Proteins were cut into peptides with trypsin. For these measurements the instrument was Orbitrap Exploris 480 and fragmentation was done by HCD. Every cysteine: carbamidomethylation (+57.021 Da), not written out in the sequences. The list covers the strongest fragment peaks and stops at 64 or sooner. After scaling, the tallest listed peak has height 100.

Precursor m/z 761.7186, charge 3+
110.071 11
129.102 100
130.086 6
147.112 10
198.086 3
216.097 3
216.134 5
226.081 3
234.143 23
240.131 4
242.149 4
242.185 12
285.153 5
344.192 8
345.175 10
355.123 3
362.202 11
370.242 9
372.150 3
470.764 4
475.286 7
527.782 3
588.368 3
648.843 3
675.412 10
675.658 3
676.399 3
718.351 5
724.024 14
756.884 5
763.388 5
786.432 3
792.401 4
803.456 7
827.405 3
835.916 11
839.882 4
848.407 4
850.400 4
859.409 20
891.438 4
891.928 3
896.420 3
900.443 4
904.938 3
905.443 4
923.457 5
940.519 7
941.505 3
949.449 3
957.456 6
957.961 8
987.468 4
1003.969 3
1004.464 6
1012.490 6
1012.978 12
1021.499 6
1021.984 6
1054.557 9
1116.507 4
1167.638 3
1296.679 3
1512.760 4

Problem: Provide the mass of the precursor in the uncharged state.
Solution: 2282.134 Da, obtained as 3 × (m/z − 1.00728).

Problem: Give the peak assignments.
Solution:
| m/z | ion |
|---|---|
| 110.071 | H immonium |
| 129.102 | y1-18 |
| 130.086 | y1-17 |
| 147.112 | y1 |
| 198.086 | internal QS-18 |
| 216.097 | internal QS |
| 216.134 | y2-18 |
| 234.143 | y2 |
| 242.149 | internal IQ |
| 242.185 | b2 |
| 344.192 | y3-18 |
| 345.175 | y3-17 |
| 362.202 | y3 |
| 370.242 | b3 |
| 372.150 | internal QNE |
| 470.764 | y8^2 |
| 475.286 | y4 |
| 527.782 | y9^2 |
| 588.368 | y5 |
| 648.843 | y11^2 |
| 724.024 | y19^3 |
| 756.884 | y13^2 |
| 786.432 | y7-17 |
| 792.401 | y14^2 |
| 803.456 | y7 |
| 827.405 | y15-17^2 |
| 835.916 | y15^2 |
| 839.882 | b15-17^2 |
| 891.438 | y16-18^2 |
| 891.928 | y16-17^2 |
| 896.420 | b16-17^2 |
| 900.443 | y16^2 |
| 904.938 | b16^2 |
| 905.443 | b16^2 13C |
| 940.519 | y8 |
| 957.456 | y17^2 |
| 957.961 | y17^2 13C |
| 987.468 | b9 |
| 1012.490 | y18-18^2 |
| 1012.978 | y18-17^2 |
| 1021.499 | y18^2 |
| 1054.557 | y9 |
| 1116.507 | b10 |
| 1167.638 | y10 |
| 1296.679 | y11 |
| 1512.760 | y13 |

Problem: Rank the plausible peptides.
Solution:
  IKQNESATDEINHQSLIQSK: 0.99